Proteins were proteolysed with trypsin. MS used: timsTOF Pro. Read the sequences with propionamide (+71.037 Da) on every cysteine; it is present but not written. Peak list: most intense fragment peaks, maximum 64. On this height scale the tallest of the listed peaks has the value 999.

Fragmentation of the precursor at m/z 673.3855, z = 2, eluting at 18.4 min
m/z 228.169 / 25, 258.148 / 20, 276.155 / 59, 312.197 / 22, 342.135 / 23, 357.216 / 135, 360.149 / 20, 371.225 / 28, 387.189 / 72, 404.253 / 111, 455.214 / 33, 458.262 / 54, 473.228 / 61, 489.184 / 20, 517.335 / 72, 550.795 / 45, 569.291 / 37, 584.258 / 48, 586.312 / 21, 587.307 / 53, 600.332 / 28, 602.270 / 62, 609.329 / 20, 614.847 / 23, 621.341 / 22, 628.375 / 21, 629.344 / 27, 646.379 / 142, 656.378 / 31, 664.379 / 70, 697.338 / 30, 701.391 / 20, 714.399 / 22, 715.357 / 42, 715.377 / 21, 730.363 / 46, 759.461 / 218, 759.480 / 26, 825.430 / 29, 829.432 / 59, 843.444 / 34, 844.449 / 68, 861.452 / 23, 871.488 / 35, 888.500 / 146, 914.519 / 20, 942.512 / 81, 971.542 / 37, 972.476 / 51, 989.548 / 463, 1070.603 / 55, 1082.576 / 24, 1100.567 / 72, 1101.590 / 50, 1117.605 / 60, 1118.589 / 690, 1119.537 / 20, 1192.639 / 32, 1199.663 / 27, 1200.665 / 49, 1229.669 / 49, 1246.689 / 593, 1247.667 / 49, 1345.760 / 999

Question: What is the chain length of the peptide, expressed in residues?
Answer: 11 residues in total.

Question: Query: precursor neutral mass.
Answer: The value is 1344.756 Da, the product of (m/z − 1.00728) and 2.

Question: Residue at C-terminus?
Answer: Lysine, symbol K.

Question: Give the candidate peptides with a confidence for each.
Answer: VKETELELKEK
Posterior probability: 0.99

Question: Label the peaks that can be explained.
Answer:
276.155 y2
404.253 y3
517.335 y4
646.379 y5
759.461 y6
888.500 y7
989.548 y8
1118.589 y9
1246.689 y10
228.169 b2
357.216 b3
458.262 b4
587.307 b5
829.432 b7
942.512 b8
1070.603 b9
1199.663 b10
600.332 b10^2+
258.148 y2-H2O
628.375 y5-H2O
629.344 y5-NH3
371.225 y6-H2O^2+
871.488 y7-NH3
971.542 y8-H2O
1100.567 y9-H2O
550.795 y9-H2O^2+
1229.669 y10-NH3
614.847 y10-H2O^2+
569.291 b5-H2O
914.519 a8
664.379 precursor-H2O^2+
1345.760 precursor
473.228 int(ETEL)

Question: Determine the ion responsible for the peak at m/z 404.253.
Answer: The m/z 404.253 peak is y3, meaning the last 3 residues (KEK), charge 1+.

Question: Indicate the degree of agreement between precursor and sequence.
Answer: Calculation gives m/z 673.3823, hence an error of +4.8 ppm.